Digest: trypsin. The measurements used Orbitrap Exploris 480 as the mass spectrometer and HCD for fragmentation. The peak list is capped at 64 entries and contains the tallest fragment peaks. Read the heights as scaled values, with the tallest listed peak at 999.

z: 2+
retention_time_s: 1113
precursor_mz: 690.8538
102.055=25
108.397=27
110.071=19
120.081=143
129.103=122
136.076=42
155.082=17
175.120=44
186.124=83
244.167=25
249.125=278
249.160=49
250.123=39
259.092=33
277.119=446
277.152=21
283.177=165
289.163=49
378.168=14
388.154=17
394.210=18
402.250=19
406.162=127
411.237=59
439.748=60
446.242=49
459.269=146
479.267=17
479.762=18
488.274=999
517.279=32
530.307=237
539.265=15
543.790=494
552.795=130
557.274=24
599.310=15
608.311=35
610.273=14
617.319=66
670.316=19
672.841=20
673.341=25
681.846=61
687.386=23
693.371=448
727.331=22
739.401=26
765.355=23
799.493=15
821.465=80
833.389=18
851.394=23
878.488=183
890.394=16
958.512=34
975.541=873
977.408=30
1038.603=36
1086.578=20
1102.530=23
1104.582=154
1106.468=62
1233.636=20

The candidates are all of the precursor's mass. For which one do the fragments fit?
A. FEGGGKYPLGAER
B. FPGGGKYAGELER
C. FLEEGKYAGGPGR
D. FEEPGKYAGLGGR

FEEPGKYAGLGGR, candidate D. Totals of matched b and y ions: 7 for A, 4 for B, 3 for C and 19 for D.

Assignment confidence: 99%
Annotation:
102.055 Imm-E
120.081 Imm-F
136.076 Imm-Y
155.082 int PG
175.120 y1
186.124 int GK
249.125 a2
259.092 int EE
277.119 b2
283.177 int PGK
289.163 y3
378.168 a3
388.154 b3-H2O
402.250 y4
406.162 b3
411.237 y8²⁺
439.748 y9²⁺
446.242 int PGKY
459.269 y5
479.762 y10-NH3²⁺
488.274 y10²⁺
517.279 int PGKYA
530.307 y6
543.790 y11-H2O²⁺
552.795 y11²⁺
608.311 y12-H2O²⁺
617.319 y12²⁺
670.316 b6-H2O
681.846 precursor-H2O²⁺
693.371 y7
821.465 y8
833.389 b7-H2O
851.394 b7
878.488 y9
958.512 y10-NH3
975.541 y10
1086.578 y11-H2O
1104.582 y11
1233.636 y12